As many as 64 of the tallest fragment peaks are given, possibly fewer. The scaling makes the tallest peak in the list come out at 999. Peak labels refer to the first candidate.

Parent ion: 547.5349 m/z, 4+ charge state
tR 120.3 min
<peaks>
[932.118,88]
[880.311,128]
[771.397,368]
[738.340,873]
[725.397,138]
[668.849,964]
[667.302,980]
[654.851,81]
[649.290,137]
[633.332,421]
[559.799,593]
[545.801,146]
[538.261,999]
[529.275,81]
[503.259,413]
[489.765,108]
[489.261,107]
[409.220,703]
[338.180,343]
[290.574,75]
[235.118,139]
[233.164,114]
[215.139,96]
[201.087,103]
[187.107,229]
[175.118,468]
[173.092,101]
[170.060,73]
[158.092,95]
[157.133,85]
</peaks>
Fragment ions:
y(1)-NH3	158.092
int AE-CO	173.092
y(1)	175.118
int AE	201.087
int PH	235.118
y(2)	338.180
y(3)	409.220
b(8)^2	503.259
b(4)	529.275
y(4)	538.261
b(9)^2	559.799
b(10)^2	633.332
y(5)-H2O	649.290
y(5)	667.302
b(11)^2	668.849
b(12)^2	725.397
y(6)	738.340
b(6)	771.397
Top hit: RKDELEPHLFAIAEEAYR (prob. 99%)
Formula: C98H151N27O30 | Precursor mass error: -0.7 ppm | Explained intensity: 86% | Bonds covered: 12 of 17 | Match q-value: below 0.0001 | Measured neutral mass: 2186.110 Da | Order taken from the database: R1-E4, L5-E6, P7-H8

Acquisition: Organism of origin: Saccharomyces cerevisiae. Digested with trypsin. Instrument used: Q Exactive.